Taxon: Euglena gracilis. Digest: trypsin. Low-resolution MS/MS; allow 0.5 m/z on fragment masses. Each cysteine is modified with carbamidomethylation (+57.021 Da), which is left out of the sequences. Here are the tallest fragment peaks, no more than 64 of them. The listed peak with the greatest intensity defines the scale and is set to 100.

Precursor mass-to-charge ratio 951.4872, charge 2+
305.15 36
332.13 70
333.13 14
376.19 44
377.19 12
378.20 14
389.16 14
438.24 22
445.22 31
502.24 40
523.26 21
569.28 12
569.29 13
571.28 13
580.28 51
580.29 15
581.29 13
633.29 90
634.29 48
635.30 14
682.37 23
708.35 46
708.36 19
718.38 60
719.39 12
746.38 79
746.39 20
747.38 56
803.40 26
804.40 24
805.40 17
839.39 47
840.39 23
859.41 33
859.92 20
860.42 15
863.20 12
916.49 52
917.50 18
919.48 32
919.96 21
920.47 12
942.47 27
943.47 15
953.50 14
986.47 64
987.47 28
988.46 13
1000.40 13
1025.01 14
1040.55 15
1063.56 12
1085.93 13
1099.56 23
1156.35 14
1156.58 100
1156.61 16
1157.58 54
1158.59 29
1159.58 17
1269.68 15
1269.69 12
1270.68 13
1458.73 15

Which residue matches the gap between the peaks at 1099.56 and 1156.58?
The difference is 57.02, which corresponds to glycine (G), residue mass 57.02.

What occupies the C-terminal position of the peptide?
Lysine [K].

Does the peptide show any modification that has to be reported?
Yes. Modification list: oxidation on M3.

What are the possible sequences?
LAM(ox)LGMLGLFMQGFATGK (probable); LAMLGM(ox)LGLFMQGFATGK (unlikely)
These differ only in where the modification sits.

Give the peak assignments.
305.15 y3, 332.13 b3, 376.19 y4, 377.19 y4 13C, 445.22 b4, 502.24 b5, 523.26 y5, 580.28 y6, 633.29 b6, 634.29 b6 13C, 708.35 y7, 718.38 a7, 746.38 b7, 803.40 b8, 839.39 y8, 840.39 y8 13C, 859.41 y16^2, 916.49 b9, 917.50 b9 13C, 942.47 precursor-H2O^2, 986.47 y9, 987.47 y9 13C, 1063.56 b10, 1099.56 y10, 1156.58 y11, 1269.68 y12